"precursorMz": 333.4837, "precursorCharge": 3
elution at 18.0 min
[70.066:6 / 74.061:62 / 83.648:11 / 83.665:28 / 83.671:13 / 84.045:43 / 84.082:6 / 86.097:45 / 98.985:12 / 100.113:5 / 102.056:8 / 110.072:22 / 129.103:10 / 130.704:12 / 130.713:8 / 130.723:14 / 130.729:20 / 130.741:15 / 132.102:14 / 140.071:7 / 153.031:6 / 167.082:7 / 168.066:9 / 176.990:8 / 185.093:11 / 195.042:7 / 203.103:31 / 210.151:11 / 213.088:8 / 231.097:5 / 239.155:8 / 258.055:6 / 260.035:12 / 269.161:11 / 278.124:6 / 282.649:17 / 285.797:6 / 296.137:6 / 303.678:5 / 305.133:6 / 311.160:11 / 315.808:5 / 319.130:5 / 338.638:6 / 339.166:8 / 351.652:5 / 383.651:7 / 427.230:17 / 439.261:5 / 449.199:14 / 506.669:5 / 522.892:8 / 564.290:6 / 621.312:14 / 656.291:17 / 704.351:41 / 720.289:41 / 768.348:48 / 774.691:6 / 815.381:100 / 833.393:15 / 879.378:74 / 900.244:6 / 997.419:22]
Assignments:
132.102,y1
269.161,y2
427.230,y4
564.290,y5
282.649,y5 2+
621.312,y6
311.160,y6 2+
768.348,y7
449.199,y8 2+
231.097,b2
704.351,y7-CH4SO
833.393,y8-CH4SO
879.378,y8-H2O
213.088,b2-H2O
74.061,a1
203.103,a2
278.124,int. HGT-H2O
296.137,int. HGT
84.045,immonium E-H2O
86.097,immonium L/I
102.056,immonium E
110.072,immonium H
Top candidate: TEM[Oxidation]GHGTHL (confidence 0.99)
Modifications: oxidation on M3; Theoretical neutral mass: 997.4287 Da; Precursor mass error: +0.5 ppm; Bond coverage: 7 of 8; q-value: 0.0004; Source protein: Peroxisomal acyl-coenzyme A oxidase 1 (ACOX1, Q15067); Residues: 139-147; Taxon: Homo sapiens; Stretches of unproven order: G6-T7

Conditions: The sample derives from Homo sapiens. Which protease was used? None; the peptides were measured undigested. Instrument: Q Exactive HF.